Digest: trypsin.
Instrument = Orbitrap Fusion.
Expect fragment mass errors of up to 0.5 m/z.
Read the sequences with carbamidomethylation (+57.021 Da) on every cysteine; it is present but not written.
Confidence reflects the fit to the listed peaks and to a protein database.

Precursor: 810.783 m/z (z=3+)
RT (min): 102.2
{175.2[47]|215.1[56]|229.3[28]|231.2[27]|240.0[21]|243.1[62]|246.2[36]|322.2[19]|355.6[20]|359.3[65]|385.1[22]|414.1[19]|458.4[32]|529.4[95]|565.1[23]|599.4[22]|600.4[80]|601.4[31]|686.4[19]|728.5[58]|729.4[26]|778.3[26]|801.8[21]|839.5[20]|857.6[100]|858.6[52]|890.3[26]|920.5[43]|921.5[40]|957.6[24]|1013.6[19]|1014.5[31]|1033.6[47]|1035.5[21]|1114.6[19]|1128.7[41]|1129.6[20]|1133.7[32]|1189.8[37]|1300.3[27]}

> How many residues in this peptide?
The peptide has 24 residues.

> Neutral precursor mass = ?
2429.327 Da, obtained as 3 × (m/z − 1.00728).

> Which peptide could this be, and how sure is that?
IELGEVHAALVGLDGVEQAAVIAR
How sure: 99%
Other possibilities: none in contention

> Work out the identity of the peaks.
y1 = 175.2 | a2 = 215.1 | b2 = 243.1 | y2 = 246.2 | y3 = 359.3 | y4 = 458.4 | y5 = 529.4 | y11(2+) = 565.1 | y6 = 600.4 | y6 isotope = 601.4 | y7 = 728.5 | y7 isotope = 729.4 | b7 or b16-18(2+) = 778.3 | y8-18 = 839.5 | y8 = 857.6 | y8 isotope = 858.6 | b9 = 920.5 | y10 = 1013.6 | b10 = 1033.6 | b11-18 = 1114.6 | y11 = 1128.7 | y11 isotope = 1129.6

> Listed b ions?
b2, b9 and b10.